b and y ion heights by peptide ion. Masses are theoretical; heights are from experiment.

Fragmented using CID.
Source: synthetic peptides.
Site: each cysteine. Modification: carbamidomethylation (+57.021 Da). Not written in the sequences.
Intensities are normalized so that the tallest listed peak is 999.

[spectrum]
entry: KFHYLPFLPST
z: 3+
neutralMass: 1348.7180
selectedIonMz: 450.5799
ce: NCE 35
207.098: 11 y2
207.118: 11 b3^2
276.171: 1 b2
304.150: 235 y3
345.192: 767 b5^2
393.719: 15 b6^2
413.230: 22 b3
417.234: 6 y4
467.253: 59 b7^2
523.795: 999 b8^2
572.321: 124 b9^2
576.293: 7 b4
611.319: 2 y10^2
615.837: 877 b10^2
661.356: 10 y6
689.377: 118 b5
786.430: 1 b6
933.498: 4 b7
1046.582: 3 b8

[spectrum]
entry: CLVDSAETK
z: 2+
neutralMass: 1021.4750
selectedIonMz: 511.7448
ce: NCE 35
147.113: 9 y1
224.624: 2 y4^2
248.160: 86 y2
268.140: 3 y5^2
274.122: 319 b2
373.190: 275 b3
375.187: 26 y7^2
377.203: 25 y3
431.729: 5 y8^2
448.240: 53 y4
488.217: 77 b4
535.272: 124 y5
575.249: 18 b5
646.286: 17 b6
650.299: 596 y6
749.368: 999 y7
775.329: 63 b7
862.452: 23 y8
876.377: 19 b8

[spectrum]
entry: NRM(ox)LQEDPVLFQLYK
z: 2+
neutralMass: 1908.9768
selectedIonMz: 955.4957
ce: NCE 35
271.151: 2 b2
310.176: 59 y2
418.187: 6 b3
423.260: 53 y3
452.203: 2 b7^2
500.729: 12 b8^2
504.300: 2 y8^2
531.271: 17 b4
550.264: 25 b9^2
551.319: 65 y4
606.806: 57 b10^2
626.335: 3 y10^2
659.329: 20 b5
680.340: 86 b11^2
690.364: 4 y11^2
698.387: 138 y5
744.369: 106 b12^2
788.372: 59 b6
800.911: 119 b13^2
811.471: 107 y6
820.424: 7 y13^2
882.443: 48 b14^2
898.474: 4 y14^2
903.399: 749 b7
910.540: 28 y7
1000.452: 11 b8
1007.592: 999 y8
1099.520: 136 b9
1122.619: 81 y9
1212.604: 135 b10
1251.662: 24 y10
1359.673: 94 b11
1379.721: 12 y11
1487.731: 67 b12
1492.805: 11 y12
1600.815: 69 b13
1639.840: 12 y13
1763.879: 25 b14

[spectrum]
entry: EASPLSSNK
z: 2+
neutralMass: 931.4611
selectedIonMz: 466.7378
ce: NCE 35
147.113: 41 y1
201.087: 309 b2
218.114: 5 y4^2
261.156: 180 y2
288.119: 5 b3
366.698: 79 y7^2
385.172: 21 b4
402.217: 31 y8^2
435.220: 82 y4
498.256: 3 b5
548.304: 7 y5
645.357: 7 y6
672.320: 110 b7
732.389: 999 y7
786.363: 67 b8
803.426: 19 y8

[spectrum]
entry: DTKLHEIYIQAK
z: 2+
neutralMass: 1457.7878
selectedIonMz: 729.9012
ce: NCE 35
217.082: 5 b2
218.150: 22 y2
345.177: 45 b3
346.208: 65 y3
368.224: 3 y6^2
419.227: 5 b7^2
458.261: 199 b4
459.293: 121 y4
501.274: 93 y8^2
557.816: 81 y9^2
595.320: 128 b5
621.864: 234 y10^2
622.356: 341 y5
656.848: 122 b11^2
672.388: 999 y11^2
724.362: 2 b6
735.440: 117 y6
837.446: 138 b7
864.483: 399 y7
1000.510: 113 b8
1001.541: 900 y8
1113.594: 147 b9
1114.625: 390 y9
1241.652: 119 b10
1242.720: 65 y10
1312.690: 83 b11

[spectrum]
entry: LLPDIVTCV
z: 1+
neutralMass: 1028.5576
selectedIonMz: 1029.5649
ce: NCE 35
324.228: 1 b3
379.165: 52 y3
439.255: 40 b4
478.233: 29 y4
552.339: 87 b5
591.317: 29 y5
651.408: 341 b6
706.344: 12 y6
752.455: 173 b7
803.397: 999 y7
912.486: 340 b8
916.481: 13 y8

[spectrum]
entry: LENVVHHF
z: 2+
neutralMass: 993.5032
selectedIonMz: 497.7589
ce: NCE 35
166.086: 39 y1
243.134: 341 b2
270.140: 2 y4^2
303.145: 332 y2
319.674: 9 y5^2
357.177: 243 b3
376.696: 408 y6^2
415.219: 336 b7^2
440.204: 328 y3
441.217: 271 y7^2
456.245: 216 b4
539.273: 764 y4
555.314: 68 b5
638.341: 228 y5
692.373: 119 b6
752.384: 999 y6
829.432: 97 b7
881.426: 76 y7

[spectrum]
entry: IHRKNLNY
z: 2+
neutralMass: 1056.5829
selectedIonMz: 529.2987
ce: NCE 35
182.081: 46 y1
251.150: 260 b2
296.124: 145 y2
325.198: 86 b5^2
326.177: 3 y5^2
381.740: 290 b6^2
404.227: 35 y6^2
407.251: 306 b3
409.208: 48 y3
438.762: 999 b7^2
472.757: 738 y7^2
523.251: 22 y4
535.346: 147 b4
649.389: 153 b5
651.346: 118 y5
762.473: 369 b6
807.447: 314 y6
876.516: 61 b7
944.506: 20 y7

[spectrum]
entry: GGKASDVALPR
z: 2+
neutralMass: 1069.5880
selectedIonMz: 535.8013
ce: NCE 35
175.119: 34 y1
201.111: 1 b5^2
243.145: 100 b3
272.172: 375 y2
278.184: 7 y5^2
308.158: 1 b7^2
314.182: 359 b4
379.214: 1 y7^2
385.256: 223 y3
400.219: 2 b9^2
401.214: 100 b5
456.293: 391 y4
478.780: 390 y9^2
507.291: 29 y10^2
516.241: 366 b6
555.361: 635 y5
615.310: 184 b7
670.388: 253 y6
686.347: 146 b8
757.420: 994 y7
799.431: 341 b9
828.457: 999 y8
896.484: 13 b10
956.552: 3 y9
1013.574: 1 y10

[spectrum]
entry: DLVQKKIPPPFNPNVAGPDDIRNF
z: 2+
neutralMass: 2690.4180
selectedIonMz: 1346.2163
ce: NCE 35
436.230: 12 y3
456.245: 46 b4
549.314: 376 y4
584.340: 34 b5
664.341: 184 y5
689.398: 2 b12^2
712.435: 298 b6
779.368: 12 y6
794.946: 7 b14^2
825.519: 999 b7
836.908: 6 y15^2
844.480: 12 b15^2
876.421: 27 y7
908.509: 1 b17^2
922.572: 58 b8
933.442: 129 y8
957.036: 10 b18^2
990.502: 1 y18^2
1004.480: 107 y9
1014.549: 5 b19^2
1019.625: 9 b9
1103.548: 41 y10
1116.678: 7 b10
1182.627: 15 y21^2
1206.655: 46 b22^2
1217.591: 19 y11
1232.161: 62 y22^2
1263.677: 72 b23^2
1263.746: 72 b11
1314.644: 183 y12

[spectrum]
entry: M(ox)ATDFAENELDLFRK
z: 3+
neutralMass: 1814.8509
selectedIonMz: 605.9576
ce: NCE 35
219.080: 246 b2
282.187: 52 y4^2
303.214: 17 y2
320.127: 32 b3
339.700: 7 y5^2
396.242: 35 y6^2
435.154: 28 b4
450.282: 28 y3
460.764: 11 y7^2
563.366: 77 y4
582.223: 125 b5
582.306: 125 y9^2
617.825: 245 y10^2
653.260: 9 b6
678.393: 48 y5
691.359: 230 y11^2
748.873: 442 y12^2
791.477: 264 y6
799.396: 999 y13^2
834.915: 178 y14^2
835.380: 178 b14^2
920.520: 6 y7
1025.388: 12 b9
1034.563: 5 y8
1163.605: 3 y9
1253.499: 6 b11